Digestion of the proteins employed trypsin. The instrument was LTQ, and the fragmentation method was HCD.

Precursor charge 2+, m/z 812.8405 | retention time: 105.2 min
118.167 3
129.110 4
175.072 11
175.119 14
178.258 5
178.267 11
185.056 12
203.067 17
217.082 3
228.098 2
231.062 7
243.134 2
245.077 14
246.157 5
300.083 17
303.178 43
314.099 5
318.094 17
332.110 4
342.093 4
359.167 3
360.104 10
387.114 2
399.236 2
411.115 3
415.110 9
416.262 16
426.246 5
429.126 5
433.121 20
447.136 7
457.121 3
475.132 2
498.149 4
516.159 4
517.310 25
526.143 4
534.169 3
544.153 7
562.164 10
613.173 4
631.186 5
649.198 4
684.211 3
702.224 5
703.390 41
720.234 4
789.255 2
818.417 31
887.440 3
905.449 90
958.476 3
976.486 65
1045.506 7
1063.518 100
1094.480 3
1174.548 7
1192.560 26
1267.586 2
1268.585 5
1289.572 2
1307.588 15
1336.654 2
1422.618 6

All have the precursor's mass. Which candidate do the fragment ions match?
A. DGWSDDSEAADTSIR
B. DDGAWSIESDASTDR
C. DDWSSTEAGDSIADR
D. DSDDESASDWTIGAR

Choose D, DSDDESASDWTIGAR. The b and y ions that match come to 1 for A, 2 for B, 2 for C and 19 for D.

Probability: 99%
Peak identities: a2 (175.072), y1 (175.119), b2-H2O (185.056), b2 (203.067), int(ES) (217.082), int(DD) (231.062), int(DE) (245.077), y2 (246.157), b3-H2O (300.083), y3 (303.178), int(DES-H2O) (314.099), b3 (318.094), int(DES) (332.110), int(DDE-H2O) (342.093), int(DDE) (360.104), y4-NH3 (399.236), b4-H2O (415.110), y4 (416.262), b4 (433.121), int(SDDE) (447.136), y5 (517.310), a5 (534.169), b5-H2O (544.153), b5 (562.164), b6-H2O (631.186), b6 (649.198), b7-H2O (702.224), y6 (703.390), b7 (720.234), b8-H2O (789.255), y7 (818.417), y8-H2O (887.440), y8 (905.449), y9-H2O (958.476), y9 (976.486), y10-H2O (1045.506), y10 (1063.518), y11-H2O (1174.548), y11 (1192.560), y12-H2O (1289.572), y12 (1307.588), y13 (1422.618)